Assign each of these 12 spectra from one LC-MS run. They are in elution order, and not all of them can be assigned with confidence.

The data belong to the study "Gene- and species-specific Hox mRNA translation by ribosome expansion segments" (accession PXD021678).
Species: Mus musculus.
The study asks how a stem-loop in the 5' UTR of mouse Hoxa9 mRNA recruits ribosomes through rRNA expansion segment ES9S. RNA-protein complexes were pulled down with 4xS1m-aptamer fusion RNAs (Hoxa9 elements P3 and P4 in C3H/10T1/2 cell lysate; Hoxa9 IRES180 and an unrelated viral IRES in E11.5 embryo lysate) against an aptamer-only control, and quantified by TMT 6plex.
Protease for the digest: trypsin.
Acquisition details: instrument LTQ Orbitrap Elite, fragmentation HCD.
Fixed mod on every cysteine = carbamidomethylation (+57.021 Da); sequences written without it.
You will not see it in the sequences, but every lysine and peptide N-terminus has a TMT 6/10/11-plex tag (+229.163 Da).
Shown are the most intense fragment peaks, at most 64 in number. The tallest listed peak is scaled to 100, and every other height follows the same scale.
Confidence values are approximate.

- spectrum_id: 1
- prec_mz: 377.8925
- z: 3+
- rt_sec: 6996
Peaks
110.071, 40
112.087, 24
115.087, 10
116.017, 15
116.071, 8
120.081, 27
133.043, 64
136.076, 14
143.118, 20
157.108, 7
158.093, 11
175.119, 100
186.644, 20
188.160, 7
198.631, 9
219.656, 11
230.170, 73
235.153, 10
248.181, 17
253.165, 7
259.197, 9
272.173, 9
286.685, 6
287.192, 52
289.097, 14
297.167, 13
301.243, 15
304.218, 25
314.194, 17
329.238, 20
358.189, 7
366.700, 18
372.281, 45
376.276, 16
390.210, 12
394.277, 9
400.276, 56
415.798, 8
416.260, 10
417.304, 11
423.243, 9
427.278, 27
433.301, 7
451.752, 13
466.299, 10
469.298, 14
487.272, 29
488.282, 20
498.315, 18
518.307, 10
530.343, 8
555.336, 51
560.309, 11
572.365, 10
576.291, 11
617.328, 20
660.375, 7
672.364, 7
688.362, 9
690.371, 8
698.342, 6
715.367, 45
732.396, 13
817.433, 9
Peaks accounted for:
112.087  imm. R-NH3
133.043  imm. C(cam)
157.108  y1-H2O
158.093  y1-NH3
175.119  y1
230.170  tag ion
259.197  a1
286.685  y5 2+
287.192  b1
289.097  CGA internal
314.194  y2-NH3
358.189  y6-NH3 2+
366.700  y6 2+
372.281  a2
400.276  b2
423.243  y7 2+
427.278  y3-NH3
498.315  y4-NH3
555.336  y5-NH3
560.309  b3
572.365  y5
617.328  b4
660.375  a5
688.362  b5
715.367  y6-NH3
732.396  y6
Candidate peptides:
1. GICGAIRR | 0.99
Matched intensity: 58%
Specificity: one end was not made by the enzyme

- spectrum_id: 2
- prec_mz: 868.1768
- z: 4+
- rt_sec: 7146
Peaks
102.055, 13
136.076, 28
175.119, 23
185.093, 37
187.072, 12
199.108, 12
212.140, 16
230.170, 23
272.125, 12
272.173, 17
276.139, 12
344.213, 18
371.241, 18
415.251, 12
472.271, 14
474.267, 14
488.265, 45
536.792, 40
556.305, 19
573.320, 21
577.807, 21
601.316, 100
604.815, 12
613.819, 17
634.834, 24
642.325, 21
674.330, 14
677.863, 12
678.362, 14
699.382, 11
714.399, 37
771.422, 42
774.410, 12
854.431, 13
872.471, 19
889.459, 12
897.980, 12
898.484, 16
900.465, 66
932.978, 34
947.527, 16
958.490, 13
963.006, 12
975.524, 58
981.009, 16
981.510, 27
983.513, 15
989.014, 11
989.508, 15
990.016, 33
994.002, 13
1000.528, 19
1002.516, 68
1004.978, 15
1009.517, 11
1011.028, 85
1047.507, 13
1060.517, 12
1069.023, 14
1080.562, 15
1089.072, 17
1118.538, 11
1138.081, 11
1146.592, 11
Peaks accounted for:
102.055  imm. E
136.076  imm. Y
175.119  y1
230.170  tag ion
371.241  y3
488.265  b6 2+
536.792  b7 2+
577.807  y11 2+
634.834  y12 2+
898.484  y8
947.527  a6
958.490  b6-NH3
975.524  b6
1009.517  y10-NH3
Candidate peptides:
1. RPQYSNPPVQ[Deamidated]GEVM[Oxidation]EGADNQGAGEQGRPVR | 0.40
2. RPQYSNPPVQGEVM[Oxidation]EGADNQGAGEQGRPVR via the M+1 peak | 0.20
3. RPQYSNPPVQGEVM[Oxidation]EGADN[Deamidated]QGAGEQGRPVR | 0.20
Source protein: Y-box-binding protein 1 (Ybx1, P62960)

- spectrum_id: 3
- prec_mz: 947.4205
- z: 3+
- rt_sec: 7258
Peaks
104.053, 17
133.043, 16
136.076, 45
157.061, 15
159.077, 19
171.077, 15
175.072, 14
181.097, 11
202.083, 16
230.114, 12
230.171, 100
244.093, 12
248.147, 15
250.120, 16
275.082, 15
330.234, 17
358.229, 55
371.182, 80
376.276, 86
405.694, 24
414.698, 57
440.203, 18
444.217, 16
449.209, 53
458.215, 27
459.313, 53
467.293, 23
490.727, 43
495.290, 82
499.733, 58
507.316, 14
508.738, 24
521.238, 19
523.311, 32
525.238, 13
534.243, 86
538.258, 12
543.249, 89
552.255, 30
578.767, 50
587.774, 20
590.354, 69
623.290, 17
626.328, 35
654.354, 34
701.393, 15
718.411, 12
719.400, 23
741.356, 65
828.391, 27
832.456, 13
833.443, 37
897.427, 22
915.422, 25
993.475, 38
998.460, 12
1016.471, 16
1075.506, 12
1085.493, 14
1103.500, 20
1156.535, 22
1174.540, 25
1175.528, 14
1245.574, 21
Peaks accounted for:
104.053  imm. M
133.043  imm. C(cam)
136.076  imm. Y
157.061  SS-H2O internal
159.077  SA internal
175.072  SS internal
202.083  SN internal
230.114  SAA internal
230.171  tag ion
244.093  N[Deamidated]Q internal
248.147  b2 2+
330.234  a1
358.229  b1
371.182  b4 2+
376.276  y1
405.694  b5-H2O 2+
414.698  b5 2+
449.209  b6-H2O 2+
458.215  b6 2+
459.313  y2-CH4SO
467.293  a2
495.290  b2
499.733  b7-H2O 2+
508.738  b7 2+
523.311  y2
543.249  b8-H2O 2+
552.255  b8 2+
578.767  b9-H2O 2+
587.774  b9 2+
590.354  y3-CH4SO
623.290  b10 2+
626.328  b3
654.354  y3
718.411  y4-CH4SO
741.356  b4
828.391  b5
833.443  y5-CH4SO
915.422  b6
993.475  y6-CH4SO
998.460  b7-H2O
1016.471  b7
1075.506  a8
1085.493  b8-H2O
1103.500  b8
1156.535  b9-H2O
1174.540  b9
1245.574  b10
Candidate peptides:
1. QHMDSSTSAASSSNYCN[Deamidated]QMM[Oxidation]K | 0.35
2. QHMDSSTSAASSSNYCNQ[Deamidated]M[Oxidation]MK | 0.25
3. QHMDSSTSAASSSNYCNQ[Deamidated]MM[Oxidation]K | 0.20
4. QHMDSSTSAASSSN[Deamidated]YCNQMM[Oxidation]K | 0.10
Source protein: Ribonuclease pancreatic (RNASE1, P61823)

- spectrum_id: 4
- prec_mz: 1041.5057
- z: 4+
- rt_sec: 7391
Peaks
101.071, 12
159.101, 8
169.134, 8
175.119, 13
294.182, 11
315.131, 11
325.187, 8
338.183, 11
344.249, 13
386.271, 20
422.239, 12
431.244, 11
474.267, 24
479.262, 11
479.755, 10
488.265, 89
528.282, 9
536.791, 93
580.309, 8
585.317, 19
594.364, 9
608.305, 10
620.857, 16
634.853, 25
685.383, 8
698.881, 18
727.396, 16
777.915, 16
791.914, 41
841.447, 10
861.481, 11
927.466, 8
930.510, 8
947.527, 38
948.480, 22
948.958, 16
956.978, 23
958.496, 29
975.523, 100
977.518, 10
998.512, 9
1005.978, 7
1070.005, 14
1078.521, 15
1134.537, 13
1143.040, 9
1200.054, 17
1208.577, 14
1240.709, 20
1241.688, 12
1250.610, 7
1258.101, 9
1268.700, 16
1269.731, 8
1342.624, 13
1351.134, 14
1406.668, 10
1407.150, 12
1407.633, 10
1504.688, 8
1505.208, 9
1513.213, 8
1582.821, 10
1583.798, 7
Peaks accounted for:
101.071  imm. Q
175.119  y1
294.182  PPV internal
315.131  QGE internal
325.187  PVQ internal
338.183  y2
386.271  b1
422.239  b5-H2O 2+
431.244  b5 2+
479.262  b6-H2O 2+
479.755  b6-NH3 2+
488.265  b6 2+
528.282  b7-NH3 2+
536.791  b7 2+
585.317  b8 2+
608.305  PPVQGE internal
634.853  b9 2+
698.881  b10 2+
727.396  b11 2+
791.914  b12 2+
841.447  b13 2+
861.481  b5
947.527  a6
958.496  b6-NH3
975.523  b6
1240.709  a9
1268.700  b9
1582.821  b12
Candidate peptides:
1. RPQYSNPPVQGEVMEGADNQGAGEQGRPVRQNM[Oxidation]YR via the M+2 peak | 0.50
2. RPQYSNPPVQGEVM[Oxidation]EGADNQGAGEQGRPVRQNMYR via the M+2 peak | 0.25

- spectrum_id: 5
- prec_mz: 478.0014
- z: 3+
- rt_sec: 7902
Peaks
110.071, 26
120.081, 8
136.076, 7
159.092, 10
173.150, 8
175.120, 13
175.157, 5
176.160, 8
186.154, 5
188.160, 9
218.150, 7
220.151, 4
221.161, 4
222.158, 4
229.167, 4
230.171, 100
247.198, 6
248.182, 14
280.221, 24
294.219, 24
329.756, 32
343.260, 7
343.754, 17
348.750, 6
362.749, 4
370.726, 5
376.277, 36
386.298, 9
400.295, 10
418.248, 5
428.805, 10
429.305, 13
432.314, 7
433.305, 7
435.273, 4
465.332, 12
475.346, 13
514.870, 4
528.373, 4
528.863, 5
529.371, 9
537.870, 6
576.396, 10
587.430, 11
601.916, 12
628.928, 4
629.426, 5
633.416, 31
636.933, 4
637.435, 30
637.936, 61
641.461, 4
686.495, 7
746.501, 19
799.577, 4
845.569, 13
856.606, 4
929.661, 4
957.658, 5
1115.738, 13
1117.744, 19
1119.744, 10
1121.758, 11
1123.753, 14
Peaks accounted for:
230.171  tag ion
294.219  b1 2+
343.754  b2 2+
376.277  y1
400.295  b3 2+
428.805  b4 2+
475.346  y2
528.863  b6 2+
576.396  y3
587.430  b1
633.416  y4
686.495  b2
746.501  y5
799.577  b3
845.569  y6
856.606  b4
929.661  a5
957.658  b5
Candidate peptides:
1. KVLGTVK | 0.99
Matched intensity: 40%
Specificity: one end was not made by the enzyme

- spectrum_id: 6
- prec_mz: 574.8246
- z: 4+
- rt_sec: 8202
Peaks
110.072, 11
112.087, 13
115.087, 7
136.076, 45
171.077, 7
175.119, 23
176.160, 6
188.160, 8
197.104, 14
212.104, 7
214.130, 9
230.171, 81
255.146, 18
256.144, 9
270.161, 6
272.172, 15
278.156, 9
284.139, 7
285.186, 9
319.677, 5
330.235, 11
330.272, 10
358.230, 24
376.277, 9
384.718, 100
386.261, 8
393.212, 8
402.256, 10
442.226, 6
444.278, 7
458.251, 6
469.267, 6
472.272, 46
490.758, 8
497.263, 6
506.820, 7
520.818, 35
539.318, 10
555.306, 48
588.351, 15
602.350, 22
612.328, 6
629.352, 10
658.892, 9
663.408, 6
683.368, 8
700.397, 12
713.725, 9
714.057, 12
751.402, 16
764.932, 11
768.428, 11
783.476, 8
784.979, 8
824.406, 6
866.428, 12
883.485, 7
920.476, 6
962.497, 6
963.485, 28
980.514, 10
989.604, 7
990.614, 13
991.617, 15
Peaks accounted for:
112.087  imm. R-NH3
136.076  imm. Y
175.119  y1
212.104  NP internal
214.130  GR internal
230.171  tag ion
255.146  y2-NH3
256.144  PW-CO internal
272.172  y2
278.156  y4 2+
284.139  PW internal
330.235  a1
358.230  b1
384.718  y6 2+
444.278  a2
458.251  y3
472.272  b2
490.758  y8 2+
497.263  GRPW internal
520.818  b5 2+
555.306  y4
602.350  b6 2+
658.892  b7 2+
683.368  b4
751.402  y6-NH3
764.932  b9 2+
768.428  y6
866.428  y7-NH3
963.485  y8-NH3
980.514  y8
Candidate peptides:
1. QNPNKYIPN[Deamidated]GRPWPR | 0.99
Matched intensity: 69%
Source protein: RNA-binding motif, single-stranded-interacting protein 1 (Rbms1, Q91W59)

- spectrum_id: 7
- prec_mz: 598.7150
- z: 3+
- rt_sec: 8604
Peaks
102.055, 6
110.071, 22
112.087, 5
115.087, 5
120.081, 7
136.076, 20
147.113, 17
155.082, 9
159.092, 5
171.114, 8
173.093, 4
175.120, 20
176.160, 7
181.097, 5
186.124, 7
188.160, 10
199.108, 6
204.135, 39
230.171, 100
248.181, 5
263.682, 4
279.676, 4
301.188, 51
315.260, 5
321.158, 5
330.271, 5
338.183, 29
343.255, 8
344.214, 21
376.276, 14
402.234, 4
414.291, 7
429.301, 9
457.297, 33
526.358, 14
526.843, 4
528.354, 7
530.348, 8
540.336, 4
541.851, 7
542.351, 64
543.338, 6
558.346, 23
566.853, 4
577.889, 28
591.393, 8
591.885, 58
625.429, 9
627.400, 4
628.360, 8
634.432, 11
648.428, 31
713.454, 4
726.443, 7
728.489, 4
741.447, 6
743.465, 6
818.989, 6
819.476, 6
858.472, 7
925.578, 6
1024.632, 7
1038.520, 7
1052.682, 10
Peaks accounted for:
112.087  imm. R-NH3
175.120  y1
230.171  tag ion
315.260  a1
343.255  b1
414.291  y5 2+
429.301  a2
457.297  b2
526.843  y7 2+
543.338  a3
628.360  b4
713.454  a5
741.447  b5
1052.682  y7
Candidate peptides:
1. LNNGIPQVPVKR via the M+1 peak | 0.70

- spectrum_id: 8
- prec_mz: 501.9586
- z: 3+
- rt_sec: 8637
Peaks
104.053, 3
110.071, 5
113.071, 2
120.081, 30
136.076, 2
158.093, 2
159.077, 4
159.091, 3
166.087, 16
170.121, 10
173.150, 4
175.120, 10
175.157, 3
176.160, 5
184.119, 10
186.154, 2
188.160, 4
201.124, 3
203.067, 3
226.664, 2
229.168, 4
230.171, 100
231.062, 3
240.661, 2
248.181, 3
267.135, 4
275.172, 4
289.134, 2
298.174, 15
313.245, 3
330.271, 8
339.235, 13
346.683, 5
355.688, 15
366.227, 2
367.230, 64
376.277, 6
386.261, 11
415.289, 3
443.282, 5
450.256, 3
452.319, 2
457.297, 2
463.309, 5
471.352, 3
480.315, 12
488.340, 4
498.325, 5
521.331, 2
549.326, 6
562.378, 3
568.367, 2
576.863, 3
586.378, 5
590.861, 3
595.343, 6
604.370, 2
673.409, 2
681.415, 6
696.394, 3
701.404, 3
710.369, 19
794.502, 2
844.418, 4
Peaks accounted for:
110.071  imm. H
120.081  imm. F
159.077  GT internal
166.087  y1
184.119  b1 2+
203.067  DD-CO internal
230.171  tag ion
231.062  DD internal
240.661  b2 2+
267.135  y2
298.174  b3 2+
339.235  a1
346.683  b4-H2O 2+
355.688  b4 2+
367.230  b1
415.289  KG internal
452.319  a2
471.352  LK internal
480.315  b2
586.378  DLK internal
590.861  b6 2+
595.343  b3
681.415  y4
701.404  DDLK internal
710.369  b4
794.502  y5
Candidate peptides:
1. HLDDLKGTF | 0.99
Matched intensity: 70%
Source protein: Hemoglobin subunit beta (HBB, P02070)
Specificity: one end was not made by the enzyme

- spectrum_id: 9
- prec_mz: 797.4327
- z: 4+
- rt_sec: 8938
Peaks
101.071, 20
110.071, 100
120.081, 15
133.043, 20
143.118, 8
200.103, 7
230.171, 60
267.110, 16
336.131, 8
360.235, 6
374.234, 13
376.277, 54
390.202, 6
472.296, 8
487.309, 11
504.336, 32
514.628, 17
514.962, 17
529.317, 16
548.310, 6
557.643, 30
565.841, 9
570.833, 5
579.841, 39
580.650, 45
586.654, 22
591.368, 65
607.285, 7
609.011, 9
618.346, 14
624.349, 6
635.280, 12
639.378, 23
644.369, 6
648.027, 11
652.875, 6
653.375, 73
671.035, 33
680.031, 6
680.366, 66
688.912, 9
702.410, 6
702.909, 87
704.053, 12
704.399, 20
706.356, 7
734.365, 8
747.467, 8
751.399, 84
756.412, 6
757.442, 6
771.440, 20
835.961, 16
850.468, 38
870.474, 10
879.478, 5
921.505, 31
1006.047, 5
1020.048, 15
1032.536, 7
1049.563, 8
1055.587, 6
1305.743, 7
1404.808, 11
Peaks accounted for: none
Candidate peptides: unassigned

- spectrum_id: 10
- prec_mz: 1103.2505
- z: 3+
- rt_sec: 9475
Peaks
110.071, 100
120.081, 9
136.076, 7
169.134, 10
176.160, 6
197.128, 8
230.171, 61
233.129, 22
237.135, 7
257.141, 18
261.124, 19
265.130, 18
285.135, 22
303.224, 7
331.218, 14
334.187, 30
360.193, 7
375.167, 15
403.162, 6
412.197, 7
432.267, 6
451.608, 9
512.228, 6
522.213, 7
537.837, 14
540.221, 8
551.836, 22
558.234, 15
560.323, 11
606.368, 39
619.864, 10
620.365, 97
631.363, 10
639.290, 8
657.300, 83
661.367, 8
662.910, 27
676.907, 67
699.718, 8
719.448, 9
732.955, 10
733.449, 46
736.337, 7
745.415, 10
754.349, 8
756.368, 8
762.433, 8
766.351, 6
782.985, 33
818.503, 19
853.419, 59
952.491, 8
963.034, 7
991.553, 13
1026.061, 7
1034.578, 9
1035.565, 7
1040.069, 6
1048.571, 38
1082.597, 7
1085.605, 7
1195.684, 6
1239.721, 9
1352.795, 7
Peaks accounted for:
110.071  imm. H
120.081  imm. F
136.076  imm. Y
169.134  VP-CO internal
197.128  VP internal
230.171  tag ion
233.129  PY-CO internal
237.135  VH internal
257.141  HF-CO internal
261.124  PY internal
285.135  HF internal
303.224  a1
331.218  b1
334.187  PVH internal
360.193  PYV internal
375.167  NPY internal
403.162  FD[Dehydrated]AS internal
432.267  b2
551.836  b6 2+
560.323  b3
620.365  b7 2+
631.363  b4
639.290  y6-H2O
657.300  y6
676.907  b8 2+
733.449  b9 2+
756.368  y7
782.985  b10 2+
818.503  b11 2+
853.419  y8
952.491  y9
963.034  b13 2+
991.553  b14 2+
1040.069  b15-NH3 2+
1048.571  b15 2+
1239.721  b7
1352.795  b8
Candidate peptides:
1. TTQANKHIIVACEGNPYVPVHFD[Dehydrated]ASV | 0.65
2. TTQANKHIIVACEGNPYVPVHFDAS[Dehydrated]V | 0.20
Source protein: Ribonuclease pancreatic (RNASE1, P61823)

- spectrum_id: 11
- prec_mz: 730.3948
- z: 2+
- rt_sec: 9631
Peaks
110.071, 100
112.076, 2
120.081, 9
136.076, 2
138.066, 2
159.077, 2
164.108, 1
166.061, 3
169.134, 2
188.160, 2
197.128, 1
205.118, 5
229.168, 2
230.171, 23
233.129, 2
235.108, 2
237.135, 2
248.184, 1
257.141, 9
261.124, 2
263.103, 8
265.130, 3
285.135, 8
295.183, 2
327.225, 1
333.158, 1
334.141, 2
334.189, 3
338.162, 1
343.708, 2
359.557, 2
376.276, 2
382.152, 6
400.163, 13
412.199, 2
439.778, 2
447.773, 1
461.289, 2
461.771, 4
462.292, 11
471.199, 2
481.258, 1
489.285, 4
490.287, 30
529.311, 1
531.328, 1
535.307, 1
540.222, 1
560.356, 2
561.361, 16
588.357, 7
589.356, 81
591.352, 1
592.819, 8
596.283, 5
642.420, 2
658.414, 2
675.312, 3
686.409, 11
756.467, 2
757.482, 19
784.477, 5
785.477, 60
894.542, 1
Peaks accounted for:
110.071  imm. H
120.081  imm. F
136.076  imm. Y
159.077  AS internal
169.134  VP-CO internal
197.128  VP internal
205.118  y2
230.171  tag ion
235.108  FD-CO internal
237.135  VH internal
257.141  HF-CO internal
263.103  FD internal
285.135  HF internal
327.225  b1
334.141  FDA internal
334.189  PVH internal
338.162  y6 2+
400.163  HFD internal
461.771  b6 2+
462.292  a2
471.199  HFDA internal
481.258  PVHF internal
490.287  b2
535.307  b7 2+
561.361  a3
589.356  b3
592.819  b8 2+
596.283  PVHFD internal
658.414  a4
675.312  y6
686.409  b4
757.482  a5
785.477  b5
Candidate peptides:
1. PYVPVHFDASV | 0.99
Matched intensity: 87%
Source protein: Ribonuclease pancreatic (RNASE1, P61823)
Specificity: one end was not made by the enzyme

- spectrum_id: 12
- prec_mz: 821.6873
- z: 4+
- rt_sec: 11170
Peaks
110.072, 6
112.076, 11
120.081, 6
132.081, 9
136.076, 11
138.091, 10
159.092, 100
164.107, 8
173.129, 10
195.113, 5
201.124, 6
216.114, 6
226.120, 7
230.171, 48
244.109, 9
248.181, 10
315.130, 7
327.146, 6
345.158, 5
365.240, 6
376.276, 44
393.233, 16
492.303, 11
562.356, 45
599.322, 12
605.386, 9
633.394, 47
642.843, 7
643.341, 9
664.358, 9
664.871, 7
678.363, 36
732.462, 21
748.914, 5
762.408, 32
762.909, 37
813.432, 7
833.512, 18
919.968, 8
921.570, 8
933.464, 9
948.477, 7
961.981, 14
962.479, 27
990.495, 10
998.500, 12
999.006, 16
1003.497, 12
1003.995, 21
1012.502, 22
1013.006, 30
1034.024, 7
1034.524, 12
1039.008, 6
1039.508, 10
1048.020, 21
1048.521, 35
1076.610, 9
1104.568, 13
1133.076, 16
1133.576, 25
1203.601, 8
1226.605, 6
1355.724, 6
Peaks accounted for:
136.076  imm. Y
159.092  imm. W
173.129  TV-CO internal
201.124  TV internal
216.114  GW-CO internal
230.171  tag ion
244.109  GW internal
327.146  GWT-H2O internal
345.158  GWT internal
365.240  a1
376.276  y1
393.233  b1
492.303  b2
562.356  y2
599.322  b8 2+
605.386  b3
633.394  y3
642.843  b9 2+
643.341  b9 2+ M+1
678.363  b10 2+
732.462  y4
762.408  b12 2+
762.909  b12 2+ M+1
833.512  y5
933.464  b16 2+
961.981  b17 2+
962.479  b17 2+ M+1
1003.497  b18-H2O 2+
1003.995  b18-NH3 2+
1012.502  b18 2+
1013.006  b18 2+ M+1
1039.008  b19-H2O 2+
1039.508  b19-NH3 2+
1048.020  b19 2+
1048.521  b19 2+ M+1
1076.610  y7
1104.568  b20 2+
1133.076  b21 2+
1133.576  b21 2+ M+1
1355.724  b10
Candidate peptides:
1. YVLTGRYDSAPATD[Dehydrated]GSGTALGWTVAWK | 0.50
2. YVLTGRYDSAPAT[Dehydrated]DGSGTALGWTVAWK | 0.20
3. YVLTGRYDSAPATDGS[Dehydrated]GTALGWTVAWK | 0.15
Source protein: Streptavidin (P22629)